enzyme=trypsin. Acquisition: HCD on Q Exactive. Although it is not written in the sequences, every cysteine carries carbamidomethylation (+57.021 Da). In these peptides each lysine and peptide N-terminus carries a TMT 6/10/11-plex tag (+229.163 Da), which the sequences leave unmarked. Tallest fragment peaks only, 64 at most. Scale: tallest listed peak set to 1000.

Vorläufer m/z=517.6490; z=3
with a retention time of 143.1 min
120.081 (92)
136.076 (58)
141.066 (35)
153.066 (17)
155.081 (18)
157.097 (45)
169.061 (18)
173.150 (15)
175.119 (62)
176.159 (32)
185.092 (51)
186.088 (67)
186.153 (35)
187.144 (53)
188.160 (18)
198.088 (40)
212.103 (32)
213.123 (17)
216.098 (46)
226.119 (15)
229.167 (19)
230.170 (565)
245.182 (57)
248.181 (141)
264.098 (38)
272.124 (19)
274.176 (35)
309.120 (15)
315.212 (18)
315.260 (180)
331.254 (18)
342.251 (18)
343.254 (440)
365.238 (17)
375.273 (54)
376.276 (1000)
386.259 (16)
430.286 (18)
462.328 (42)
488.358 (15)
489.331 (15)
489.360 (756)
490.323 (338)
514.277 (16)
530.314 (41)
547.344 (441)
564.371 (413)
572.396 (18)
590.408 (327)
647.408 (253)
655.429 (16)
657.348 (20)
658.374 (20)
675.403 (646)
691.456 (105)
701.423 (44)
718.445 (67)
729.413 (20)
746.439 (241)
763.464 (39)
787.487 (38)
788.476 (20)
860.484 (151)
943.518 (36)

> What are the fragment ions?
376.276: y1; 489.360: y2; 245.182: y2^2; 590.408: y3; 691.456: y4; 343.254: b1; 490.323: b2; 547.344: b3; 675.403: b4; 746.439: b5; 860.484: b6; 572.396: y3-H2O; 787.487: y5-H2O; 788.476: y5-NH3; 658.374: b4-NH3; 729.413: b5-NH3; 943.518: b7-H2O; 315.260: a1; 462.328: a2; 647.408: a4; 718.445: a5; 186.088: internal-GQ; 198.088: internal-NT-H2O; 216.098: internal-NT; 120.081: Imm-F; 230.170: whole tag

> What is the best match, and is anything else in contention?
* IFGQANTTLK (99%)

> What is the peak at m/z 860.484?
m/z 860.484: b6, the first 6 residues (IFGQAN), charge 1+.